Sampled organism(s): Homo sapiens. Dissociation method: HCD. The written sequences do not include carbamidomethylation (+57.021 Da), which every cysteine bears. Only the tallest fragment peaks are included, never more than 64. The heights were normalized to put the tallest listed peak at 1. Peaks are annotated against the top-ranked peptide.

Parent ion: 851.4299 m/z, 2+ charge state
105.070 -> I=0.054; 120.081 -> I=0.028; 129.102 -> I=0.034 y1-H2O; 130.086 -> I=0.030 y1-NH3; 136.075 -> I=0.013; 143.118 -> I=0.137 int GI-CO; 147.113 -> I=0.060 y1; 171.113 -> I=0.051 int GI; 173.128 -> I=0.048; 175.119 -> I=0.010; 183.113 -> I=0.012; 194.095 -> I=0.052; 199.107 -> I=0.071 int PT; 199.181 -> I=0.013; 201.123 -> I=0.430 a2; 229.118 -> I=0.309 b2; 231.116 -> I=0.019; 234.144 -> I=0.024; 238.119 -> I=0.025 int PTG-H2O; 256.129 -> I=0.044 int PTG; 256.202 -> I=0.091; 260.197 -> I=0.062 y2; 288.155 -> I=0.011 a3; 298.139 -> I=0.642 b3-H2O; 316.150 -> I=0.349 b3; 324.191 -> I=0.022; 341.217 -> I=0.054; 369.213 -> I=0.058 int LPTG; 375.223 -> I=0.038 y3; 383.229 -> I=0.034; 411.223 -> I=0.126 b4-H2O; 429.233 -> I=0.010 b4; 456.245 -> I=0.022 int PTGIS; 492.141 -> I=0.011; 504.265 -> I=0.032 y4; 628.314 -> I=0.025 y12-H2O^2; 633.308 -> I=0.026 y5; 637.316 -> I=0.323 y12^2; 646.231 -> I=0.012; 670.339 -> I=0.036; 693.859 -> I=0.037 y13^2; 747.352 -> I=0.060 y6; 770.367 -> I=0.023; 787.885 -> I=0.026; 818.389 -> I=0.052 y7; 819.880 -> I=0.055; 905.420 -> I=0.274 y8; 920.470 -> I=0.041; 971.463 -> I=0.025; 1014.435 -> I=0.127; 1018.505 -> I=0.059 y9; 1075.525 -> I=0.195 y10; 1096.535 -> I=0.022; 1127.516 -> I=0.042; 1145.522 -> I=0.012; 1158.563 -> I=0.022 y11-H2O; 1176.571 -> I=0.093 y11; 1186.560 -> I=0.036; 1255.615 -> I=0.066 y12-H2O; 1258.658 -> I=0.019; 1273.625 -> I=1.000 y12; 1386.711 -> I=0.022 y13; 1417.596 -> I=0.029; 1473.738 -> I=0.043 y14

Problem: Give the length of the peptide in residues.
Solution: 16 amino acid residues.

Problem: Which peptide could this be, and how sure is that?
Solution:
  DISLPTGISANEEDLK (99%)